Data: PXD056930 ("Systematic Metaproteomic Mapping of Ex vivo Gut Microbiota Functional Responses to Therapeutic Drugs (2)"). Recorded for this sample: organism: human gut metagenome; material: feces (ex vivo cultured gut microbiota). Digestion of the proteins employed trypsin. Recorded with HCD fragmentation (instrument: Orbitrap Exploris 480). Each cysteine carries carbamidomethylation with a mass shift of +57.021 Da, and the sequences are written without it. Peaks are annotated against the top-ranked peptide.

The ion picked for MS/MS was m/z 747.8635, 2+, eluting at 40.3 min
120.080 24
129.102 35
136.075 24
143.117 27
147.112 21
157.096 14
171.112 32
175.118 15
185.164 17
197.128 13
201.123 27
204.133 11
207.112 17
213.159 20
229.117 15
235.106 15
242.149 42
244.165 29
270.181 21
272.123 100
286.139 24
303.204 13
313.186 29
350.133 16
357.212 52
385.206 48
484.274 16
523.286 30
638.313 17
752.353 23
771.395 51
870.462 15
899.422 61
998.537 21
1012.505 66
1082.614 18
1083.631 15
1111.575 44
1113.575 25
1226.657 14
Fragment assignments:
- 175.118: y1+
- 771.395: y6+
- 870.462: y7+
- 235.106: b2+
- 350.133: b3+
- 207.112: a2+
- 120.080: immonium F
Possible sequences:
1. SFDFQVPEEIQR (0.90)
Molecular formula: C67H99N17O22
Monoisotopic mass: 1493.7151 Da
Precursor mass error: -1.7 ppm
Bond coverage: 5 of 11
Observed mass: 1493.712 Da
Specificity: one end was not made by the enzyme
Order not fixed by the main ion series: S1-F2, F4-Q5, P7-Q11